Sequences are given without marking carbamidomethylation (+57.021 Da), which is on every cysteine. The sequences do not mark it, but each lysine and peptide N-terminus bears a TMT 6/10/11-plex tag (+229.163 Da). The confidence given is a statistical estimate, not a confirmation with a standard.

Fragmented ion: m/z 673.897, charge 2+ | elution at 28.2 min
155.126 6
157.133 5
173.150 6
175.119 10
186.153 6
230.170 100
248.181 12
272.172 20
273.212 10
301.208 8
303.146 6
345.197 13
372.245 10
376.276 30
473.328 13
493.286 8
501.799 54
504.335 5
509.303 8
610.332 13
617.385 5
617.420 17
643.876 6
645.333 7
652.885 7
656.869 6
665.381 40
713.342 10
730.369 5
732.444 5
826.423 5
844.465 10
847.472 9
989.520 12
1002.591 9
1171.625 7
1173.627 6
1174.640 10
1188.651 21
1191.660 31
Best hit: DNRDLQK
Confidence: 99%
Mods: only the fixed ones
Molecular formula: C51[13C]8H101N15[15N]2O18
Explained intensity: 53%
Bond coverage: 5 of 6
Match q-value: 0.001
Protein match: Spectrin beta chain, non-erythrocytic 1 (Sptbn1, Q62261)
Measured neutral mass: 1345.779 Da
Fragment ions: 230.170 (intact tag) | 345.197 (b1) | 376.276 (y1) | 493.286 (y6-17^2) | 501.799 (y6^2) | 504.335 (y2) | 617.420 (y3) | 665.381 (precursor-17^2) | 713.342 (b4-17) | 730.369 (b4) | 732.444 (y4) | 826.423 (b5-17) | 1002.591 (y6)

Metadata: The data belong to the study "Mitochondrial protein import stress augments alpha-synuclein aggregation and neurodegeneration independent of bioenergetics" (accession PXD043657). The sample was taken from Mus musculus. Conditions of this sample: material: spinal cord, Triton X-100 insoluble fraction; extract: 0.5% Triton X-100 insoluble fraction. Proteolysis: trypsin. The peptides were measured on Orbitrap Fusion Lumos.